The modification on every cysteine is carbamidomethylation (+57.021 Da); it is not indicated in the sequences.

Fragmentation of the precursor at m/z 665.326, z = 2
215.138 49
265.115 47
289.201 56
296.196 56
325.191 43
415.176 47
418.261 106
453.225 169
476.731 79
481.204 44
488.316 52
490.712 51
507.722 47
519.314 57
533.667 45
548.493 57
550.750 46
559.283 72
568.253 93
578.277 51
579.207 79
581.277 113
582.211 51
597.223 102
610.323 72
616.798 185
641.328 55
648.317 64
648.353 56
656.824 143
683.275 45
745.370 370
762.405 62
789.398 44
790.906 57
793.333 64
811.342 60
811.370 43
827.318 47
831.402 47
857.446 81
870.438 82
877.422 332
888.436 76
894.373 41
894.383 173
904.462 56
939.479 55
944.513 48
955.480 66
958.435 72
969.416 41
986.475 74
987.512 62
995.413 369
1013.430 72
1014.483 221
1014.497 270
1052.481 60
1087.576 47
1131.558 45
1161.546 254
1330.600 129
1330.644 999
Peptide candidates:
#1 PAFHDDQTTLGK 0.99
Chemical formula: C58H88N16O20
Taxon: Escherichia coli
Cleavage: one end was not made by the enzyme
Residues the ladder does not order: L10-K12
Annotated peaks:
215.138: internal TL
418.261: y(4)
453.225: b(4)
519.314: y(5)
568.253: b(5)
581.277: y(10) 2+
616.798: y(11) 2+
656.824: prec-NH3 2+
683.275: b(6)
745.370: y(7)-NH3
762.405: y(7)
793.333: b(7)-H2O
811.342: b(7)
877.422: y(8)
894.373: b(8)-H2O
995.413: b(9)-H2O
1013.430: b(9)
1014.483: y(9)
1161.546: y(10)

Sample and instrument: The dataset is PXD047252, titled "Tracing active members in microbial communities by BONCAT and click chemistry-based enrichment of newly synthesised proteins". The study covers Saccharomyces cerevisiae and Escherichia coli str. K-12 substr. W3110. The sample: extract: newly synthesised protein eluate (amino acid-blocked streptavidin beads). The peptides result from digestion with trypsin. The mass spectrometer was Bruker Daltonics timsTOF series.